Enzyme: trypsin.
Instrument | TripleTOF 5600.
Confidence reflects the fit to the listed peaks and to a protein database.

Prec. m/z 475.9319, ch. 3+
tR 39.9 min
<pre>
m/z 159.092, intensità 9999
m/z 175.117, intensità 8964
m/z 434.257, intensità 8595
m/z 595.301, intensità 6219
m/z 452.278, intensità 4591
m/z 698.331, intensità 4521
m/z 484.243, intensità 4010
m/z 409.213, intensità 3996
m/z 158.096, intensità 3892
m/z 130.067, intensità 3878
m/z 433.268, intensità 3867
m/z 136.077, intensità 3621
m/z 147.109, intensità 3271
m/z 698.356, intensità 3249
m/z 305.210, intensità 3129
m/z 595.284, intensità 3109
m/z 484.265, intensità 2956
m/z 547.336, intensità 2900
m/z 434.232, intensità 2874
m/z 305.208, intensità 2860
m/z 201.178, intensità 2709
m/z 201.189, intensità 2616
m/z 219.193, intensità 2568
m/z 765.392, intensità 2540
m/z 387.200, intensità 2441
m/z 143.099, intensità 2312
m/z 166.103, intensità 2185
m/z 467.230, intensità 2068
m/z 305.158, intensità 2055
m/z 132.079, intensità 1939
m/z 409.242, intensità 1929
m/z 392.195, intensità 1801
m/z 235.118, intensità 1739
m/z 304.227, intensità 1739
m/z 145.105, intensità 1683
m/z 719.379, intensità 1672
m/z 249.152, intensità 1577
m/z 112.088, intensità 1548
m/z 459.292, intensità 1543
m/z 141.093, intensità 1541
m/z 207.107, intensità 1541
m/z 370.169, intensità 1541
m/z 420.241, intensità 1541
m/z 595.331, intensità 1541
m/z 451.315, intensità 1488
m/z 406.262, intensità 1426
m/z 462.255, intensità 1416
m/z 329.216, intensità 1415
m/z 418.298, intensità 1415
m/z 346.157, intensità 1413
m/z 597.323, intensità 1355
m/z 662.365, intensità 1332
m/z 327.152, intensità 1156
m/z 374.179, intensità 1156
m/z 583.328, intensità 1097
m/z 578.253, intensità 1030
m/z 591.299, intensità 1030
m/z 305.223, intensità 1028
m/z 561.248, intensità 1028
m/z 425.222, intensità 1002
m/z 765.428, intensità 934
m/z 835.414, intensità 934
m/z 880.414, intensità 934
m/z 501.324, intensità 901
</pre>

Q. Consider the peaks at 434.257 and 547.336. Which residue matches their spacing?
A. Delta = 113.079; match: leucine or isoleucine (L/I) (residue mass 113.084).

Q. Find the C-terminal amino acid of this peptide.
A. R, arginine.

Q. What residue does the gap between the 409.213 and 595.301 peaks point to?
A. Subtraction gives 186.088, which matches the residue mass of tryptophan (W) (186.079).

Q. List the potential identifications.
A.
1) [iTRAQ8plex]-ELNGLWSFR: 99%

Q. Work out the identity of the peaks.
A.
y(1): 175.117
y(3): 409.213
y(4): 595.301
y(6): 765.392
b(1): 434.257
b(2): 547.336
y(2)-NH3: 305.158
y(3)-NH3: 392.195
a(1): 406.262
internal-LWS: 387.200
imm(R-NH3): 112.088
imm(W): 159.092
intact tag: 305.210